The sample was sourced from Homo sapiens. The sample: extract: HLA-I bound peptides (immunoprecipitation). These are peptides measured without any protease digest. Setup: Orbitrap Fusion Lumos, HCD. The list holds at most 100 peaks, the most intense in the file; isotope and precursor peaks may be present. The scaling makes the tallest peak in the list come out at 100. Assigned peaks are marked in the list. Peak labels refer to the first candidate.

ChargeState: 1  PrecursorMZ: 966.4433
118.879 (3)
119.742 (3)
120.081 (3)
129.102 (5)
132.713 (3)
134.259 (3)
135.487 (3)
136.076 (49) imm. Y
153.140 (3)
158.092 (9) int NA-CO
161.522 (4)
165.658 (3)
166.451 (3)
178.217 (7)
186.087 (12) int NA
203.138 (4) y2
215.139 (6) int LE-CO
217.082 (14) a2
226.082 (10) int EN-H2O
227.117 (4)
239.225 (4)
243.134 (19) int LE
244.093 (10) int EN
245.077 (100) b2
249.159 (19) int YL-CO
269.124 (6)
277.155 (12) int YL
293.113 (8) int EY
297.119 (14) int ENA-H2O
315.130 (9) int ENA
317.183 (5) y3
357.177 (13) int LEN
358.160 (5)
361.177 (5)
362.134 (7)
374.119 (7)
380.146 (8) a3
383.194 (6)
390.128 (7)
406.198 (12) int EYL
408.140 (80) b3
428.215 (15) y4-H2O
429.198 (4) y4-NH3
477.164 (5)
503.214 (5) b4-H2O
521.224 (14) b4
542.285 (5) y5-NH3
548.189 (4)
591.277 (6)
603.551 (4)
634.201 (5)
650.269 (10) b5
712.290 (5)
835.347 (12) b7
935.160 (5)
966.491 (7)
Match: DEYLENAL
Chance of being right: 99%
Mods: none
Elemental formula: C42H63N9O17
Monoisotopic mass: 965.4342 Da
Explained intensity: 78%
Backbone bonds with an ion: 6 of 7
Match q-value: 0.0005
Measured neutral mass: 965.436 Da
Residues whose order the peaks leave open: D1-E2